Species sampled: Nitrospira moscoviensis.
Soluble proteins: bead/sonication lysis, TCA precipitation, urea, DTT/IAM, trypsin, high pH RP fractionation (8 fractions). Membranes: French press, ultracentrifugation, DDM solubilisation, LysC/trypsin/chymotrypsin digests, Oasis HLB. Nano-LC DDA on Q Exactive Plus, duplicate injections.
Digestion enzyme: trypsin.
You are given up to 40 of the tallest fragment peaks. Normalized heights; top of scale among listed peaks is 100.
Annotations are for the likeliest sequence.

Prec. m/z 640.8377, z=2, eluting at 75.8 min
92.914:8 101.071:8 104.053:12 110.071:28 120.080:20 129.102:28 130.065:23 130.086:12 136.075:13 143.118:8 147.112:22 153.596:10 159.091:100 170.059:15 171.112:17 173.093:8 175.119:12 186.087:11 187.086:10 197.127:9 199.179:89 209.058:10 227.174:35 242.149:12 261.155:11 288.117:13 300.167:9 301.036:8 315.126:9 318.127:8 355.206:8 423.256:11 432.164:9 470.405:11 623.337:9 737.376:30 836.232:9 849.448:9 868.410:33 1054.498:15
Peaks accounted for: 159.091 W immonium, 199.179 a(2), 227.174 b(2), 868.410 y(7), 737.376 y(6), 129.102 y(1)-18, 147.112 y(1), 1054.498 y(8), 136.075 Y immonium, 104.053 M immonium, 130.086 y(1)-17, 423.256 y(3), 186.087 int(NA), 315.126 int(NAE), 623.337 y(5), 300.167 int(LW), 432.164 int(WMN), 318.127 int(WM)
Putative peptide: LLWMNAEYIK
Reliability: 0.99
Molecular formula: C61H93N13O15S
Calculated mass: 1279.6635 Da
Intensity explained: 63%
Taxon: Nitrospira moscoviensis
Stretches of unproven order: A6-E7, Y8-I9